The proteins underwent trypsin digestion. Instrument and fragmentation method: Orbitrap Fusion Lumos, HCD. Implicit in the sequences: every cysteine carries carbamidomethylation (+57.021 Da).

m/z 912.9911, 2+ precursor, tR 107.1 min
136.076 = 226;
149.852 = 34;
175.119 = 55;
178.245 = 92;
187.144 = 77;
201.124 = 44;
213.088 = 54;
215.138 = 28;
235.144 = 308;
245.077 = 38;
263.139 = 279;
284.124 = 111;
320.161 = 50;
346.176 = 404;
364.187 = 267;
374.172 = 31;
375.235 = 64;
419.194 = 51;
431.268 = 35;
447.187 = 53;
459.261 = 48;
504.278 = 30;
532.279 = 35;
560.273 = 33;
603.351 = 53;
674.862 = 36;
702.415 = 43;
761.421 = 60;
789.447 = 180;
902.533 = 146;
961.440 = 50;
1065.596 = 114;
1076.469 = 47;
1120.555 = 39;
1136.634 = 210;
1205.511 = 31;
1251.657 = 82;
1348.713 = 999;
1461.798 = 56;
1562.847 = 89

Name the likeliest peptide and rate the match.
YVTLPDAYLSVVESLR
Certainty: 99%
Runners-up: none found

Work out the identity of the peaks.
[(136.076, "immonium Y"), (175.119, "y1"), (187.144, "int(TL-CO)"), (201.124, "int(VT)"), (213.088, "int(PD)"), (215.138, "int(TL)"), (235.144, "a2"), (263.139, "b2"), (284.124, "int(PDA)"), (346.176, "b3-H2O"), (364.187, "b3"), (375.235, "y3"), (447.187, "int(PDAY)"), (459.261, "b4-H2O"), (504.278, "y4"), (560.273, "int(PDAYL)"), (603.351, "y5"), (674.862, "y12(2+)"), (702.415, "y6"), (789.447, "y7"), (902.533, "y8"), (1065.596, "y9"), (1136.634, "y10"), (1251.657, "y11"), (1348.713, "y12"), (1461.798, "y13"), (1562.847, "y14")]
Further peaks fit a co-eluting peptide: YPASWADAVDEAAATVTEEPEFIQK (3+, m/z 913.44): b4 419.194, y6 761.421, b9 961.440, b10 1076.469, y9 1120.555, b11 1205.511